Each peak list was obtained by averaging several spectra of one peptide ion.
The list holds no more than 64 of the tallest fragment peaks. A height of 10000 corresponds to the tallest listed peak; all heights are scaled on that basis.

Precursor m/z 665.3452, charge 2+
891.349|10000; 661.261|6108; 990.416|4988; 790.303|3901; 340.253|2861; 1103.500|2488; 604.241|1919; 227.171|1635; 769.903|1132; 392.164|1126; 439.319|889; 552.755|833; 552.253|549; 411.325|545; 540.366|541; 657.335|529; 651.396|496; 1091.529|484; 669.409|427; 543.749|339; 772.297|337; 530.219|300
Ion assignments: 392.164 (y3 +GC[Carbamidomethyl]R), 604.241 (y5 +PD), 661.261 (y6 +G), 790.303 (y7 +E), 891.349 (y8 +T), 990.416 (y9 +V), 1103.500 (y10 +L), 552.253 (y10²⁺), 227.171 (b2 +LL), 340.253 (b3 +L), 439.319 (b4 +V), 540.366 (b5 +T), 669.409 (b6 +E), 772.297 (y7-H2O), 651.396 (b6-H2O), 411.325 (a4)
Plausible peptides:
1. LLLVTEGPDGC[Carbamidomethyl]R: 99%
PTMs: carbamidomethylation on C11; Monoisotopic mass: 1328.6758 Da; Backbone bonds with an ion: 7 of 11; Order not shown by the fragments: P8-D9, G10-R12

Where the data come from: Species of origin: Zea mays. Fragmentation was done with CID.